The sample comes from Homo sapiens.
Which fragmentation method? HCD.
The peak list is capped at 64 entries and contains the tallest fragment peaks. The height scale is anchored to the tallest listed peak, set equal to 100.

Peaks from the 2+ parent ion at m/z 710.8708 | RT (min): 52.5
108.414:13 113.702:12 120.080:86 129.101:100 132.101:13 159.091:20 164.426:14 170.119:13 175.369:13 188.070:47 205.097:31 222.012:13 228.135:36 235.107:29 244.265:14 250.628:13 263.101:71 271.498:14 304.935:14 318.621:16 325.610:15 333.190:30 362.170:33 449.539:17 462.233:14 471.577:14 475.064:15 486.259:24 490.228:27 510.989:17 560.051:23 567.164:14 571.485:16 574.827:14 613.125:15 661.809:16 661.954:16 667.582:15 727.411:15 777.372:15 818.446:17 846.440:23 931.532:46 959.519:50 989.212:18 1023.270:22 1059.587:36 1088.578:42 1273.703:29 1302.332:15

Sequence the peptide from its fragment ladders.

Given a precursor m/z of 710.8708 and a charge of 2+, the neutral mass equals 1419.727 Da.

y series, C-terminal end first, starting from the mass of water plus a proton (19.018):
y1 205.097: +186.079 = W
y2 333.190: +128.093 = K
y3 462.233: +129.043 = E
y(n) 818.446: +356.213 = a stretch that the mass alone does not identify
y(n) 931.532: +113.086 = L/I
y(n) 1059.587: +128.055 = Q
The gap from the last y ion to the whole peptide (MH+) is 361.15, which corresponds to a stretch that the mass alone does not identify

From the N-terminus, the b series, with one proton (1.007) as its origin:
b2 263.101: +262.094 = a mass that would fit D + F, or M + M
b3 362.170: +99.069 = V
b4 490.228: +128.058 = Q
b(n) 846.440: +356.212 = a stretch that the mass alone does not identify
b(n) 959.519: +113.079 = L/I
b(n) 1088.578: +129.059 = E
End of the b ladder to MH+ - H2O: 314.15 = a mass that would fit Q + W

From b 846.440, y 818.446 and the neutral mass: 243.14 = a mass that would fit R + S

Combined: [262.094 Da]VQL[243.14 Da]LEKW. These steps give only the mass of each gap. Mass does not tell L from I, so L stands for either.

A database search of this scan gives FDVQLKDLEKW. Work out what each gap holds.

FD accounts for the 262.094 gap (calc. 262.095).
KD accounts for the 243.14 gap (calc. 243.122).
Whole peptide: calculated 1419.740 Da, measured 1419.727.

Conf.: very strong, 99%
Explained peaks: F immonium (120.080) | W immonium (159.091) | y(1) (205.097) | internal VQ (228.135) | a(2) (235.107) | b(2) (263.101) | y(2) (333.190) | b(3) (362.170) | y(3) (462.233) | internal KDLE (486.259) | b(4) (490.228) | y(6) (818.446) | b(7) (846.440) | y(7) (931.532) | b(8) (959.519) | y(8) (1059.587) | b(9) (1088.578) | y(10) (1273.703)